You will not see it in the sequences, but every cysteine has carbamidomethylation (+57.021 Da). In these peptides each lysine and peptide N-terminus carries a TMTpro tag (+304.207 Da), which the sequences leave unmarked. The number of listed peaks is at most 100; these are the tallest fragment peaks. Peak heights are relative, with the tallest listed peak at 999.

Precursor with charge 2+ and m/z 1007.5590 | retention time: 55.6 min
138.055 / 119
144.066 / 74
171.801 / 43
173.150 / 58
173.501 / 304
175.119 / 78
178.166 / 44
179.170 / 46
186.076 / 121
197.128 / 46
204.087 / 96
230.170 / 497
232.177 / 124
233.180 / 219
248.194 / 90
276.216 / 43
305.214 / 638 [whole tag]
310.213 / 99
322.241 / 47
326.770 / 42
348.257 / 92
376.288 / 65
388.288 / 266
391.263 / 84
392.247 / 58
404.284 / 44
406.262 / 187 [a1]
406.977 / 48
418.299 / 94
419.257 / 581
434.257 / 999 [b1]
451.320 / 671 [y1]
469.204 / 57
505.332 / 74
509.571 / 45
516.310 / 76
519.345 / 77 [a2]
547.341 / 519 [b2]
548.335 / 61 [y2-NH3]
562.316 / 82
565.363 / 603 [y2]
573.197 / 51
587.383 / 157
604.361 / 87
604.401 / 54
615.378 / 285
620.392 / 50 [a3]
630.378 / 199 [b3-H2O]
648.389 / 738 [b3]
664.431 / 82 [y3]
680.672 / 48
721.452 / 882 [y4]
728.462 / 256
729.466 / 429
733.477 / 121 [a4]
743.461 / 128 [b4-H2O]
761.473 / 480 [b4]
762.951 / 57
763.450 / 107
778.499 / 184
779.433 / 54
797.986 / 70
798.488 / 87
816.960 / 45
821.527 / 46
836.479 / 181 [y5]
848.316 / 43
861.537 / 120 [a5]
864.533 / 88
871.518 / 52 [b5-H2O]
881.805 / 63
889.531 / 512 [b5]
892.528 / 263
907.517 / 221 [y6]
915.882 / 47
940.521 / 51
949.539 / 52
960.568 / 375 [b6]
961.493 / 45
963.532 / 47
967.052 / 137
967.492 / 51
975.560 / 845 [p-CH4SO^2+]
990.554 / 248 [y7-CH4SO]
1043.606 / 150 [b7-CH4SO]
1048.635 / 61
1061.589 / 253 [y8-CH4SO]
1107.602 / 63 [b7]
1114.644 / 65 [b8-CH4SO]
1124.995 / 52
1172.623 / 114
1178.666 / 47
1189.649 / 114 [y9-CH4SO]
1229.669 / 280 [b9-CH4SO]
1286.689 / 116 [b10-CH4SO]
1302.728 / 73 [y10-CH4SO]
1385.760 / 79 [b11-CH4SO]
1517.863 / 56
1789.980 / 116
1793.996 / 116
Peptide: ELTLQAM(ox)ADGVNK
ID confidence: 99%
Calculated monoisotopic mass: 2013.1062 Da; Matched intensity: 58%; Species: Rattus norvegicus; Precursor neutral mass: 2013.103 Da

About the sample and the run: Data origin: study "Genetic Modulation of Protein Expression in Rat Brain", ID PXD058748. Sample: Rattus norvegicus. Digestion enzyme: trypsin. Which instrument and fragmentation? Orbitrap Fusion and HCD.